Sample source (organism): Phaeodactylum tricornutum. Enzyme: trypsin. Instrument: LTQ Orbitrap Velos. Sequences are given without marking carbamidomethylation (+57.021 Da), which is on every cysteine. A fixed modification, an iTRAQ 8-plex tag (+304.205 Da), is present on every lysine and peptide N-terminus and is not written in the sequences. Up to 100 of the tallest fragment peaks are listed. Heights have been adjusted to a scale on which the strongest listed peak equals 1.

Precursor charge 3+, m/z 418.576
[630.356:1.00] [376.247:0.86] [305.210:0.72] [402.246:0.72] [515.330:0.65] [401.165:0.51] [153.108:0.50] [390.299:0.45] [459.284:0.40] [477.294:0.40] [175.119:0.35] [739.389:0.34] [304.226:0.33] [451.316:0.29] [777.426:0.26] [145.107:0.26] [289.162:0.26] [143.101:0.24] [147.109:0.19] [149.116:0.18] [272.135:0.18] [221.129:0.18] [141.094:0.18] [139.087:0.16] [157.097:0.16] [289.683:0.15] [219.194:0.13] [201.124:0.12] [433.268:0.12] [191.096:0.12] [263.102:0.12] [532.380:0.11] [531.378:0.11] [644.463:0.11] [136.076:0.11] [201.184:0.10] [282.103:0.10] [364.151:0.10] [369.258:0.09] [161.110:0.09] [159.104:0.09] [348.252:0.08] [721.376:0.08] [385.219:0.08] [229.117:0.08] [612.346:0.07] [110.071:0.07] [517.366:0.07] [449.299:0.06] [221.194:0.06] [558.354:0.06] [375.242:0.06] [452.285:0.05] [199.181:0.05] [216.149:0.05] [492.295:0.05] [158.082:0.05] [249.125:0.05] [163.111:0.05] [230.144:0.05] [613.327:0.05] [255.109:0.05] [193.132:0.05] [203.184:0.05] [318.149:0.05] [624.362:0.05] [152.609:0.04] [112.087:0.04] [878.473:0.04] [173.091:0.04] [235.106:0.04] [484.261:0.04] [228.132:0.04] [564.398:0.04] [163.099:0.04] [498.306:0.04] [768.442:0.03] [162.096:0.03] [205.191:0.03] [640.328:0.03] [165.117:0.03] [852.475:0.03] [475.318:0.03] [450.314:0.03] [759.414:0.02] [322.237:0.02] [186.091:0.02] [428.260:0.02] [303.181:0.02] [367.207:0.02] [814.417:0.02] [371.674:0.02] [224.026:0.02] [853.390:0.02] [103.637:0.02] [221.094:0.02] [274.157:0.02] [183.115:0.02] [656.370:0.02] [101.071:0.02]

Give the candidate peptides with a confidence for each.
ATFDLLNR (prob. 99%)

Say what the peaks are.
175.119: y1, 289.162: y2, 402.246: y3, 515.330: y4, 630.356: y5, 777.426: y6, 878.473: y7, 376.247: b1, 477.294: b2, 624.362: b3, 739.389: b4, 852.475: b5, 272.135: y2-17, 385.219: y3-17, 498.306: y4-17, 612.346: y5-18, 613.327: y5-17, 759.414: y6-18, 459.284: b2-18, 721.376: b4-18, 348.252: a1, 449.299: a2, 201.124: int. DL-28, 221.129: int. TF-28, 228.132: int. LN, 229.117: int. DL, 235.106: int. FD-28, 249.125: int. TF, 263.102: int. FD, 364.151: int. TFD, 112.087: imm. R-17, 305.210: tag ion

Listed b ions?
b1, b2, b3, b4 and b5.

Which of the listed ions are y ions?
y1, y2, y3, y4, y5, y6 and y7.

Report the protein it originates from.
Uncharacterized protein (PTTT1_LOCUS34328, A0A8J9X4E2), residues 155 to 162.

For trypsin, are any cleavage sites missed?
Missed sites: 0.